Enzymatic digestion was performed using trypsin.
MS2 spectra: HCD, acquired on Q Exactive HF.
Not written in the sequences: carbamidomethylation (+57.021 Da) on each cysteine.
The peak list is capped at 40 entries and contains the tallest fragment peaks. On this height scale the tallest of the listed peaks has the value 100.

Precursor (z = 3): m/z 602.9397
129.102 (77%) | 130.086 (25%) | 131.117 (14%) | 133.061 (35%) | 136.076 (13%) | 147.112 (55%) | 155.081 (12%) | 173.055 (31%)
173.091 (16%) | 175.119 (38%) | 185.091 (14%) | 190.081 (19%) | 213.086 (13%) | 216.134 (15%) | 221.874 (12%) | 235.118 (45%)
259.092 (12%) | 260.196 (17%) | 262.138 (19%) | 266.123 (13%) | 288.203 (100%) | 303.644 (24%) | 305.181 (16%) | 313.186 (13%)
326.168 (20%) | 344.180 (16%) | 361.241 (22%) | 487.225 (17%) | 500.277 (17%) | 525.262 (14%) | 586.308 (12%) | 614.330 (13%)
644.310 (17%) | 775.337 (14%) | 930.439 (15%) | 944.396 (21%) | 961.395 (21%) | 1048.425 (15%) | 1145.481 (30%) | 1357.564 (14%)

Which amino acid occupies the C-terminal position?
Arginine, written R.

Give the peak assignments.
288.203 (y2), 235.118 (b2), 175.119 (y1), 1145.481 (y10), 961.395 (y8), 326.168 (int. PDL), 500.277 (y4), 644.310 (b6-H2O), 1048.425 (y9), 775.337 (y6), 525.262 (int. PSKPD), 1357.564 (y12), 313.186 (int. PSK)

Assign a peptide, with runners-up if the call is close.
  HPSKPDPSGECN[Deamidated]PDLR | 0.98